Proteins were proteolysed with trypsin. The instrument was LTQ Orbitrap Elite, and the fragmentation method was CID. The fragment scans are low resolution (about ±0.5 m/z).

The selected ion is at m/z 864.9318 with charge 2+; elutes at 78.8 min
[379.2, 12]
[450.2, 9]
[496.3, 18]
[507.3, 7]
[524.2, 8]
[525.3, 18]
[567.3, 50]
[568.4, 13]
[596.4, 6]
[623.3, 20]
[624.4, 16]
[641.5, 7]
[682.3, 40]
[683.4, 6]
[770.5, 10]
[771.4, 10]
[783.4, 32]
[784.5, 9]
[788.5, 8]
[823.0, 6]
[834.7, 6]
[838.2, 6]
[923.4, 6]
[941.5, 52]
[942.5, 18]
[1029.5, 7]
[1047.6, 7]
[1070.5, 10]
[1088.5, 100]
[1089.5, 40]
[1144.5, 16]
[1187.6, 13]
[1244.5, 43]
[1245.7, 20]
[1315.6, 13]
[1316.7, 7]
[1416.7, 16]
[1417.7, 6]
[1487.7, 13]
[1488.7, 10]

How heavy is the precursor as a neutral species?
Neutral mass = 2 × (m/z − 1.00728) = 1727.849 Da.

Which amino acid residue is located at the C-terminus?
R, arginine.

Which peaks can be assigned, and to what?
496.3 -> y4, 567.3 -> y5, 682.3 -> y6, 783.4 -> y7, 941.5 -> y9, 1088.5 -> y10, 1187.6 -> y11, 1244.5 -> y12, 1315.6 -> y13, 1416.7 -> y14, 1487.7 -> y15, 641.5 -> b7, 788.5 -> b8, 1047.6 -> b11, 923.4 -> y9-H2O, 1070.5 -> y10-H2O, 524.2 -> b6-H2O, 525.3 -> b6-NH3, 623.3 -> b7-H2O, 770.5 -> b8-H2O, 771.4 -> b8-NH3, 1029.5 -> b11-H2O, 1144.5 -> b12-H2O, 568.4 -> y5 iso1, 683.4 -> y6 iso1, 784.5 -> y7 iso1, 942.5 -> y9 iso1, 1089.5 -> y10 iso1, 1245.7 -> y12 iso1, 1316.7 -> y13 iso1, 1417.7 -> y14 iso1, 1488.7 -> y15 iso1

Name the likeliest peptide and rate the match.
QLATAGVFSATDAGTYR
Match probability: 99%

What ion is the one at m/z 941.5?
The peak at m/z 941.5 is y9: the last 9 residues (SATDAGTYR), charge 1+.

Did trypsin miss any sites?
Zero.